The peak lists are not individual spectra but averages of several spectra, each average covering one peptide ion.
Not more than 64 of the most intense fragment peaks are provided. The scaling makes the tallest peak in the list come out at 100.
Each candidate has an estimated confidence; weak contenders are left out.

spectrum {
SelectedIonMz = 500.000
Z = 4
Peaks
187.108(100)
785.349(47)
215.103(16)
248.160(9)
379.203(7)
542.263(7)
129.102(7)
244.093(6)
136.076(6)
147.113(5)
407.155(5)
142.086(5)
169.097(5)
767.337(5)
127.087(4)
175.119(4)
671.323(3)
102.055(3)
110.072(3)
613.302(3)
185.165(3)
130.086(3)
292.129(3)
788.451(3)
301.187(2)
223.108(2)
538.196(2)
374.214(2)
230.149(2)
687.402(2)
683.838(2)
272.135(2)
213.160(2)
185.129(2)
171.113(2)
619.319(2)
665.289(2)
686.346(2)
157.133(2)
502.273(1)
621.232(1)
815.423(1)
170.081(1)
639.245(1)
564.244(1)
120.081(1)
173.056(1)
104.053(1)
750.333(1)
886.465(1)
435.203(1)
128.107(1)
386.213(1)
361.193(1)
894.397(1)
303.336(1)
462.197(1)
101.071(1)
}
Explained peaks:
175.119	y1+
102.055	Imm-E
613.302	y5-H2O+
374.214	y3+
683.838	b12++
272.135	b2+
619.319	b11++
686.346	y12++
502.273	y4+
101.071	Imm-Q
Proposed sequence: RDPQEAERLAAEEQAQR, 90%
Matched intensity: 7%
Backbone bonds with an ion: 7 of 16
Organism: Escherichia coli

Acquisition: Biological source: Escherichia coli. Fragmentation by HCD.